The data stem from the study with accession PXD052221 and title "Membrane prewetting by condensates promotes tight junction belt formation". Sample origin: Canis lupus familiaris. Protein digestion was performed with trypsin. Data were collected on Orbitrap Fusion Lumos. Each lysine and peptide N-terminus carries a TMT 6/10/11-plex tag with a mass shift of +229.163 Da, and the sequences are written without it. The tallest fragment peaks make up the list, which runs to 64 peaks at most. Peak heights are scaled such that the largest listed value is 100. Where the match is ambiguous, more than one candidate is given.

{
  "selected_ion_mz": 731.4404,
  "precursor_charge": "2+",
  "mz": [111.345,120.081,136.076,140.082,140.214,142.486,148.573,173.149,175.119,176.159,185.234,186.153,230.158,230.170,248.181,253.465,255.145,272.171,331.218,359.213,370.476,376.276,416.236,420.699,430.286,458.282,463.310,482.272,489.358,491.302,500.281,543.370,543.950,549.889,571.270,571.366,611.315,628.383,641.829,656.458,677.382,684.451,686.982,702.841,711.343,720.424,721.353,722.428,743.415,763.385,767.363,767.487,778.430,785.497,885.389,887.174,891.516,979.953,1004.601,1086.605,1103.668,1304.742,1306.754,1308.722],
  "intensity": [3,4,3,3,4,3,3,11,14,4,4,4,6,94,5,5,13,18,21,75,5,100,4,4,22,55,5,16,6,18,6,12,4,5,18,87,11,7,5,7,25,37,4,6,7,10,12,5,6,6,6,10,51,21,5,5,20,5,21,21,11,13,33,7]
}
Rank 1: EVLITWDK (99%)
PTMs: only the fixed ones
Formula: C63[13C]8H114N12[15N]2O18
Precursor error: +1.2 ppm
Explained intensity: 69%
Bond coverage: 7 of 7
Precursor neutral mass: 1460.866 Da
Identified fragments: {"230.170": "cleaved tag", "331.218": "a1", "359.213": "b1", "376.276": "y1", "430.286": "a2", "458.282": "b2", "491.302": "y2", "543.370": "a3", "571.366": "b3", "656.458": "a4", "677.382": "y3", "684.451": "b4", "722.428": "parent-H2O++", "767.487": "b5-H2O", "778.430": "y4", "785.497": "b5", "891.516": "y5", "1004.601": "y6", "1086.605": "b7", "1103.668": "y7"}